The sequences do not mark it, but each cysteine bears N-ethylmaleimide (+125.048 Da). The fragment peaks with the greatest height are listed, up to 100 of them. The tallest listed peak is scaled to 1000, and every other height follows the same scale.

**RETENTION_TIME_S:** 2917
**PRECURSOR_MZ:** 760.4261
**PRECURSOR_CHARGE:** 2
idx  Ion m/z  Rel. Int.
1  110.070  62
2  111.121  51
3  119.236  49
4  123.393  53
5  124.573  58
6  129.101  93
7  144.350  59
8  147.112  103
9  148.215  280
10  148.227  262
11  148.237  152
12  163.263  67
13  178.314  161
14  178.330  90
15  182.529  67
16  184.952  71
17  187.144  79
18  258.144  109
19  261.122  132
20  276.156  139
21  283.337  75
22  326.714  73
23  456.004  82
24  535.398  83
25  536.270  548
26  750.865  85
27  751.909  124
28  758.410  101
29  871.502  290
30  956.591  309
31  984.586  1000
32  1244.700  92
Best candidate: RTIQTASLLPYEK
Confidence: 0.90
Close rivals: none in contention
Mods: none
Mass error: -1.9 ppm
Bond coverage: 5 of 12
Neutral mass: 1518.838 Da
Order not shown by the fragments: R1-S7, P10-Y11
Assignments: 984.586 -> b9; 536.270 -> y4; 956.591 -> a9; 871.502 -> b8; 276.156 -> y2; 261.122 -> int. PY; 751.909 -> precursor-NH3++; 258.144 -> y2-H2O; 147.112 -> y1; 758.410 -> b7; 129.101 -> y1-H2O; 1244.700 -> b11

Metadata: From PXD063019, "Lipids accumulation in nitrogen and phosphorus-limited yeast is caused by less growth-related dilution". The study's record names Yarrowia lipolytica and Rhodotorula toruloides. Conditions of this sample: strain: IFO0880; material: cells; method: label-free data-dependent acquisition, Orbitrap Fusion Lumos. Protease for the digest: trypsin. Acquired with HCD fragmentation.